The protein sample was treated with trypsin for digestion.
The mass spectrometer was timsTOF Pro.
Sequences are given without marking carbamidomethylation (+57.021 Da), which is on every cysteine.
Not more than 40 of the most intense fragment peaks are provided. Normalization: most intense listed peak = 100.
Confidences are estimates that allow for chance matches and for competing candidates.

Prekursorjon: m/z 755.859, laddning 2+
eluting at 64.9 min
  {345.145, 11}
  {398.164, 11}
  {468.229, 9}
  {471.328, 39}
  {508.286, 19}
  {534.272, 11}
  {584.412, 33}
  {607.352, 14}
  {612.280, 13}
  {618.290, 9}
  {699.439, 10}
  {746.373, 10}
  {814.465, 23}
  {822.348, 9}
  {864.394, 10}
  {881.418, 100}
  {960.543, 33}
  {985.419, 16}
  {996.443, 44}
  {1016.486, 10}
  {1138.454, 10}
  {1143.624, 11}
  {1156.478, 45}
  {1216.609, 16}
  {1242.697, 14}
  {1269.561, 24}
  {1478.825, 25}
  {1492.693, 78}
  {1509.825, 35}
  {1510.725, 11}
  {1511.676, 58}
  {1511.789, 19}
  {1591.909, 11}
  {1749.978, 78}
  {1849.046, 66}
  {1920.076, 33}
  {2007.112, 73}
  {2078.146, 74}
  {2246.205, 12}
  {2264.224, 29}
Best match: QLICDPSYLMDR
Assignment confidence: more likely than not
Not ruled out: QLICDPSYIMDR, less likely
These differ only by I and L, which have the same mass.
Observed mass: 1509.703 Da
What each peak is (best match):
  {345.145, 11} (?)
  {398.164, 11} (?)
  {468.229, 9} (?)
  {471.328, 39} (?)
  {508.286, 19} (?)
  {534.272, 11} (y4)
  {584.412, 33} (?)
  {607.352, 14} (?)
  {612.280, 13} (b5-H2O)
  {618.290, 9} (?)
  {699.439, 10} (?)
  {746.373, 10} (?)
  {814.465, 23} (?)
  {822.348, 9} (?)
  {864.394, 10} (y7-NH3)
  {881.418, 100} (y7)
  {960.543, 33} (?)
  {985.419, 16} (?)
  {996.443, 44} (y8)
  {1016.486, 10} (?)
  {1138.454, 10} (?)
  {1143.624, 11} (?)
  {1156.478, 45} (y9)
  {1216.609, 16} (?)
  {1242.697, 14} (?)
  {1269.561, 24} (y10)
  {1478.825, 25} (?)
  {1492.693, 78} (?)
  {1509.825, 35} (?)
  {1510.725, 11} (?)
  {1511.676, 58} (?)
  {1511.789, 19} (?)
  {1591.909, 11} (?)
  {1749.978, 78} (?)
  {1849.046, 66} (?)
  {1920.076, 33} (?)
  {2007.112, 73} (?)
  {2078.146, 74} (?)
  {2246.205, 12} (?)
  {2264.224, 29} (?)
Probably co-isolated: GEASAVGTIHVVESIDDIPVKK (3+), giving y4 471.328, y5 584.412, y6 699.439, y7 814.465, y10 1143.624, y11 1242.697, y13 1478.825, y14 1591.909, y16 1749.978, y17 1849.046, y18 1920.076, y19 2007.112, y20 2078.146